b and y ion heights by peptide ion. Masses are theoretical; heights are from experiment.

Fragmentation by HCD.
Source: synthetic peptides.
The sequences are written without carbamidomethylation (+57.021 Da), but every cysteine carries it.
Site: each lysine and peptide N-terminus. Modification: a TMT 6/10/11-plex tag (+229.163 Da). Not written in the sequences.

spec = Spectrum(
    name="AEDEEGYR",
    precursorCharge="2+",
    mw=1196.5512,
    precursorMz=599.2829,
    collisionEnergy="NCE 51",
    data=[(175.119,979,"y1"),(301.207,260,"b1"),(338.182,80,"y2"),(395.204,400,"y3"),(430.250,260,"b2"),(524.246,160,"y4"),(545.277,999,"b3"),(653.289,200,"y5"),(674.319,330,"b4"),(803.362,80,"b5"),(860.383,70,"b6")]
)

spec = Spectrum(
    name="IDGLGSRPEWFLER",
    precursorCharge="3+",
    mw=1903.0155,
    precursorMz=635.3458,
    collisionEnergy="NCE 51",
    data=[(175.119,999,"y1"),(304.162,110,"y2"),(343.254,200,"b1"),(417.246,90,"y3"),(458.281,599,"b2"),(464.774,60,"b7²⁺"),(513.301,30,"b8²⁺"),(515.303,589,"b3"),(564.314,200,"y4"),(577.822,150,"b9²⁺"),(628.387,150,"b4"),(670.862,10,"b10²⁺"),(685.408,140,"b5"),(750.393,160,"y5"),(772.440,50,"b6"),(879.436,50,"y6"),(976.489,130,"y7")]
)

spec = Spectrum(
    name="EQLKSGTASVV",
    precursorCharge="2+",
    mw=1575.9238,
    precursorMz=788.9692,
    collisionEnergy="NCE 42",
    data=[(118.086,20,"y1"),(217.155,70,"y2"),(359.213,739,"b1"),(487.271,819,"b2"),(522.826,220,"b5²⁺"),(551.337,370,"b6²⁺"),(600.355,430,"b3"),(601.861,999,"b7²⁺"),(637.379,799,"b8²⁺"),(680.895,819,"b9²⁺"),(730.430,120,"b10²⁺"),(957.613,60,"b4"),(977.583,100,"y8"),(1090.667,80,"y9"),(1101.667,50,"b6"),(1218.725,40,"y10"),(1273.752,30,"b8"),(1360.784,10,"b9")]
)

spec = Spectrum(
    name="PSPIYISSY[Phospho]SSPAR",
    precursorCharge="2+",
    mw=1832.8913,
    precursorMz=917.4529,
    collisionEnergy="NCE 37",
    data=[(175.119,629,"y1"),(246.156,40,"y2"),(327.223,40,"b1"),(343.209,470,"y3"),(414.255,999,"b2"),(430.241,190,"y4"),(511.308,50,"b3"),(517.273,70,"y5"),(624.392,450,"b4"),(787.455,609,"b5"),(847.335,130,"y7"),(900.539,330,"b6"),(934.367,340,"y8"),(987.571,150,"b7"),(1047.451,230,"y9"),(1074.603,100,"b8"),(1210.514,270,"y10"),(1420.651,430,"y12"),(1491.697,80,"b11"),(1507.683,110,"y13"),(1659.787,180,"b13")]
)

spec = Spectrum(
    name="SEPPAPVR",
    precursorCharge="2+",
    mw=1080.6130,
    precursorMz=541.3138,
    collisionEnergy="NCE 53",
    data=[(175.119,829,"y1"),(317.202,410,"b1"),(371.240,170,"y3"),(442.277,50,"y4"),(446.245,999,"b2"),(539.330,130,"y5"),(543.298,470,"b3"),(636.383,569,"y6"),(640.350,60,"b4"),(711.387,180,"b5")]
)

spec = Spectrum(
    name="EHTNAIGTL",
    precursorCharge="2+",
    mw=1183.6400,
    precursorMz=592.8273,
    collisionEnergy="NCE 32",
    data=[(132.102,20,"y1"),(233.150,70,"y2"),(290.171,20,"y3"),(356.185,420,"b4²⁺"),(359.213,10,"b1"),(391.703,999,"b5²⁺"),(448.245,90,"b6²⁺"),(476.756,140,"b7²⁺"),(496.272,40,"b2"),(527.280,20,"b8²⁺"),(597.319,30,"b3"),(711.362,40,"b4"),(782.399,130,"b5"),(895.484,60,"b6"),(952.505,30,"b7")]
)